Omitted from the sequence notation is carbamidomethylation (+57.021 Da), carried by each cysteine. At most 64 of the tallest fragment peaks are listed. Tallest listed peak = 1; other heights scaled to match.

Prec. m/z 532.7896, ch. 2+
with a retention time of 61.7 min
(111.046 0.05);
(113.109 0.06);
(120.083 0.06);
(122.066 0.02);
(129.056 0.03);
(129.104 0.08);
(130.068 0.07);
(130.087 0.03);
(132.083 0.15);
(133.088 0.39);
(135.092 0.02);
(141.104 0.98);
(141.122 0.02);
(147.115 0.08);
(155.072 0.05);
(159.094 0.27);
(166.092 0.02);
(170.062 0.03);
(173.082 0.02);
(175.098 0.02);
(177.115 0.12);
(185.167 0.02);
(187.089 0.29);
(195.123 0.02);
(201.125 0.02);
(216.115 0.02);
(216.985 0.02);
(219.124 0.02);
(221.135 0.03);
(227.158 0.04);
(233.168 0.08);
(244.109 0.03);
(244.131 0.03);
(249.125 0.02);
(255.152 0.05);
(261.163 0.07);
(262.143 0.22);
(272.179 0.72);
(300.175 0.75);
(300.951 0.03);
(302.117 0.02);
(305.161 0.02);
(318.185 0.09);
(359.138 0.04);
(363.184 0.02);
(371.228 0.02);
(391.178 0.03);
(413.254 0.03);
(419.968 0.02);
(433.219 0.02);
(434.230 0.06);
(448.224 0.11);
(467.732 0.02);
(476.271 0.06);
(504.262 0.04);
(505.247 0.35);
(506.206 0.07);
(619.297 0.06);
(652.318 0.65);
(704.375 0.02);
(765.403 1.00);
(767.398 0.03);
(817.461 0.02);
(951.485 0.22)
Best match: LWIFGWDK
How sure: very strong, 99%
Modified residues: none
Elemental formula: C55H73N11O11
Theoretical neutral mass: 1063.5491 Da
Precursor mass error: +14.6 ppm
Explained intensity: 61%
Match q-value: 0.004
Measured neutral mass: 1063.565 Da
Marked peaks:
(111.046 0.05) "unassigned";
(113.109 0.06) "unassigned";
(120.083 0.06) "imm. F";
(122.066 0.02) "unassigned";
(129.056 0.03) "unassigned";
(129.104 0.08) "y1-H2O";
(130.068 0.07) "unassigned";
(130.087 0.03) "y1-NH3";
(132.083 0.15) "unassigned";
(133.088 0.39) "unassigned";
(135.092 0.02) "unassigned";
(141.104 0.98) "unassigned";
(141.122 0.02) "unassigned";
(147.115 0.08) "y1";
(155.072 0.05) "unassigned";
(159.094 0.27) "imm. W";
(166.092 0.02) "unassigned";
(170.062 0.03) "unassigned";
(173.082 0.02) "unassigned";
(175.098 0.02) "unassigned";
(177.115 0.12) "unassigned";
(185.167 0.02) "unassigned";
(187.089 0.29) "unassigned";
(195.123 0.02) "unassigned";
(201.125 0.02) "unassigned";
(216.115 0.02) "unassigned";
(216.985 0.02) "unassigned";
(219.124 0.02) "unassigned";
(221.135 0.03) "unassigned";
(227.158 0.04) "unassigned";
(233.168 0.08) "int. IF-CO";
(244.109 0.03) "unassigned";
(244.131 0.03) "y2-H2O";
(249.125 0.02) "unassigned";
(255.152 0.05) "unassigned";
(261.163 0.07) "int. IF";
(262.143 0.22) "y2";
(272.179 0.72) "a2";
(300.175 0.75) "b2";
(300.951 0.03) "unassigned";
(302.117 0.02) "int. WD";
(305.161 0.02) "unassigned";
(318.185 0.09) "int. IFG";
(359.138 0.04) "int. GWD";
(363.184 0.02) "unassigned";
(371.228 0.02) "unassigned";
(391.178 0.03) "unassigned";
(413.254 0.03) "unassigned";
(419.968 0.02) "unassigned";
(433.219 0.02) "unassigned";
(434.230 0.06) "unassigned";
(448.224 0.11) "y3";
(467.732 0.02) "y7-NH3^2";
(476.271 0.06) "unassigned";
(504.262 0.04) "unassigned";
(505.247 0.35) "y4";
(506.206 0.07) "unassigned";
(619.297 0.06) "unassigned";
(652.318 0.65) "y5";
(704.375 0.02) "unassigned";
(765.403 1.00) "y6";
(767.398 0.03) "unassigned";
(817.461 0.02) "unassigned";
(951.485 0.22) "y7"

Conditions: Sample conditions: material: bacterial cells; medium: meat simulation medium; time: exponential growth phase. Enzyme: trypsin. Precursors were fragmented using HCD; instrument: Q Exactive HF-X.